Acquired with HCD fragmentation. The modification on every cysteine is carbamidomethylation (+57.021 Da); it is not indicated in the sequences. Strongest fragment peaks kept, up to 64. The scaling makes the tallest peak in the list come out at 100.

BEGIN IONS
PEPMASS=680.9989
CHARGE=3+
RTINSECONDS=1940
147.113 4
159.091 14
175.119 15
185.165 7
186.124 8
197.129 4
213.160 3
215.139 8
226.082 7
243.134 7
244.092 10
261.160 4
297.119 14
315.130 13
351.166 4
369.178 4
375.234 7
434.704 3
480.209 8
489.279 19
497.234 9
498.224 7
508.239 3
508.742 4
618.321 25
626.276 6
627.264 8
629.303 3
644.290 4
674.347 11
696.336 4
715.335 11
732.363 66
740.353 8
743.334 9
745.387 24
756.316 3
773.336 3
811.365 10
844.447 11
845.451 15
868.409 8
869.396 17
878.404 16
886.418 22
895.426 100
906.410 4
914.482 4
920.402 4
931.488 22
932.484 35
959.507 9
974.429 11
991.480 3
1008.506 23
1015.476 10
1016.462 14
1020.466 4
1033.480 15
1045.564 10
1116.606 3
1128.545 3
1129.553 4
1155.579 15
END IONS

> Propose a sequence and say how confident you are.
QKEEEIEFLYNENTVR
Probability correct: 0.99

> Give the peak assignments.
{"y1": 175.12, "y3": 375.23, "y4": 489.28, "y5": 618.32, "y6": 732.36, "y7": 895.43, "y8": 1008.51, "y9": 1155.58, "b5": 644.29, "b7": 886.42, "b8": 1033.48, "y6-NH3": 715.34, "y7-NH3": 878.40, "y8-NH3": 991.48, "b3-NH3": 369.18, "b4-H2O": 497.23, "b4-NH3": 498.22, "b5-H2O": 626.28, "b5-NH3": 627.26, "b6-NH3": 740.35, "b7-H2O": 868.41, "b7-NH3": 869.40, "b7-H2O++": 434.70, "b8-H2O": 1015.48, "b8-NH3": 1016.46, "b8-H2O++": 508.24, "b9-H2O": 1128.55, "b9-NH3": 1129.55, "int. EI-CO": 215.14, "int. NE-H2O": 226.08, "int. EI": 243.13, "int. NE": 244.09, "int. FL": 261.16, "b8-H2O++ iso1": 508.74}